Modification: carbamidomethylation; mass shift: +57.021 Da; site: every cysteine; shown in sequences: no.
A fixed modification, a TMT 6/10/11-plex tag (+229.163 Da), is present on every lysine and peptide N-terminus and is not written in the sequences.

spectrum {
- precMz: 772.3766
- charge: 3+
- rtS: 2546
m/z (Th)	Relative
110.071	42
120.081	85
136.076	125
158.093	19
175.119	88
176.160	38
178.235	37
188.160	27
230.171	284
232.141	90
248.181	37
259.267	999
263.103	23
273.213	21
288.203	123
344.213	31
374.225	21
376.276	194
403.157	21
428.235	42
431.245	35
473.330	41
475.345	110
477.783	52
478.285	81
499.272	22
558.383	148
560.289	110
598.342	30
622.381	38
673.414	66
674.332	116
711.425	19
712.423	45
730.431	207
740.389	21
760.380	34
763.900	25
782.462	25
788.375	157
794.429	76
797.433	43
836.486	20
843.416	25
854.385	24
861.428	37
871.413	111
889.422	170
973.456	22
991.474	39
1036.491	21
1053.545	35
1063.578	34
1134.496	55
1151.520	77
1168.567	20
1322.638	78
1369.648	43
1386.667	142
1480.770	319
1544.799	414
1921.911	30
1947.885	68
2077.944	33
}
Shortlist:
1. NSENNTFDASNVGNM[Oxidation]VK (90%)
Mods: oxidation on M15; Formula: C90[13C]8H157N25[15N]2O35S; Monoisotopic mass: 2314.1265 Da; Mass error: -8.0 ppm; Intensity explained: 32%; Backbone bonds with an ion: 11 of 16; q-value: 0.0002; Protein: Uncharacterized protein YhcM (yhcM, P54597); Position in protein: 45-61; Order taken from the database: A9-N14
Annotation: y1 376.276, y2 475.345, y3 622.381, b1 344.213, b2 431.245, b3 560.289, b4 674.332, b5 788.375, b6 889.422, b7 1036.491, b8 1151.520, y3-CH4SO 558.383, b6-H2O 871.413, b8-NH3 1134.496, a5 760.380, a6 861.428, Imm-F 120.081, whole tag 230.171

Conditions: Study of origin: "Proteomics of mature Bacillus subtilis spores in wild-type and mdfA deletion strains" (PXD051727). The sample was sourced from Bacillus subtilis PY79. Enzyme: trypsin. Spectra were acquired on Orbitrap Fusion.